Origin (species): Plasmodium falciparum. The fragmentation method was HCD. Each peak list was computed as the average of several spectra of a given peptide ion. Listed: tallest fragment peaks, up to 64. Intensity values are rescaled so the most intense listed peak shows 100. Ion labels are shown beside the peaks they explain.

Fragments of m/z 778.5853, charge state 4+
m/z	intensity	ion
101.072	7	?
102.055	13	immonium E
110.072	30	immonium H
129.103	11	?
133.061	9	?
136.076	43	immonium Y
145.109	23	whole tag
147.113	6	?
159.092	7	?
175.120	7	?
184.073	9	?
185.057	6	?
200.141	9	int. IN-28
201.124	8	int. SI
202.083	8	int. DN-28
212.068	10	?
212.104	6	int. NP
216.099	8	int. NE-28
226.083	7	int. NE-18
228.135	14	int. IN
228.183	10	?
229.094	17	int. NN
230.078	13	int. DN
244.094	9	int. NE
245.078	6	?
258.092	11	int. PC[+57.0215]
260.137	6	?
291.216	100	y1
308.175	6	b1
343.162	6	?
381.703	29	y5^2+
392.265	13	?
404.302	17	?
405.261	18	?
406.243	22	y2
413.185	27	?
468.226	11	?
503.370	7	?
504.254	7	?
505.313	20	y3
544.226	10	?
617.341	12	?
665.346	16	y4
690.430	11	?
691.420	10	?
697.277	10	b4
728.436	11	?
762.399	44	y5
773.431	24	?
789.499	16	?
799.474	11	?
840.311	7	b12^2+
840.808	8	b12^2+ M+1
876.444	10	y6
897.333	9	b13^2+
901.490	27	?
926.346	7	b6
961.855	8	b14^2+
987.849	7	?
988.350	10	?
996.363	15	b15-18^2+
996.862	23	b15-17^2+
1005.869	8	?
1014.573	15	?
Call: [+144.1021]-YNC[+57.0215]DNDNC[+57.0215]HNNNNESIINPC[+57.0215]VDK[+144.1021]
How sure: 0.99
PTMs: an iTRAQ 4-plex tag on the N-terminus, carbamidomethylation on C3, carbamidomethylation on C8, carbamidomethylation on C20 and an iTRAQ 4-plex tag on K23 | Molecular formula: C118[13C]6H191N39[15N]2O47S3 | Order not shown by the fragments: N2-D4, N5-D6, N7-N12, S15-I17